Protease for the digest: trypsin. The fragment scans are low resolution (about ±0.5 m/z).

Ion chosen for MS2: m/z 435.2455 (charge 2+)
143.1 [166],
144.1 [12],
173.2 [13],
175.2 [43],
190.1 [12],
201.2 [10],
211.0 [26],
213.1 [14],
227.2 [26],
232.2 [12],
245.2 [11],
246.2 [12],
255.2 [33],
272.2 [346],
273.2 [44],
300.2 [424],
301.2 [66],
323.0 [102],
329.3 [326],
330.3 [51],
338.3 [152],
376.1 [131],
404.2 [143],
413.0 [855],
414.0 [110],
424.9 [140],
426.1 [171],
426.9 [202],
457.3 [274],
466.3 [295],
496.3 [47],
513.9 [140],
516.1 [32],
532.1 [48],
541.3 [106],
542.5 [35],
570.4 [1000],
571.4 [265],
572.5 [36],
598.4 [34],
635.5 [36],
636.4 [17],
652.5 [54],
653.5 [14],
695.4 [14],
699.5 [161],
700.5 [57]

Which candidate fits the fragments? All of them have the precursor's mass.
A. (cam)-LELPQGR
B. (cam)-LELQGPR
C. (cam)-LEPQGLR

Choice B, (cam)-LELQGPR. Ion matches (b and y): 8 for A, 11 for B and 5 for C.

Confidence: 0.90
Peaks accounted for:
m/z 143.1: a1
m/z 175.2: y1
m/z 255.2: y2-17
m/z 272.2: y2 or a2
m/z 300.2: b2
m/z 329.3: y3
m/z 426.1: precursor-18^2
m/z 457.3: y4
m/z 541.3: b4
m/z 542.5: b4+i
m/z 570.4: y5
m/z 571.4: y5+i
m/z 598.4: b5
m/z 695.4: b6
m/z 699.5: y6
m/z 700.5: y6+i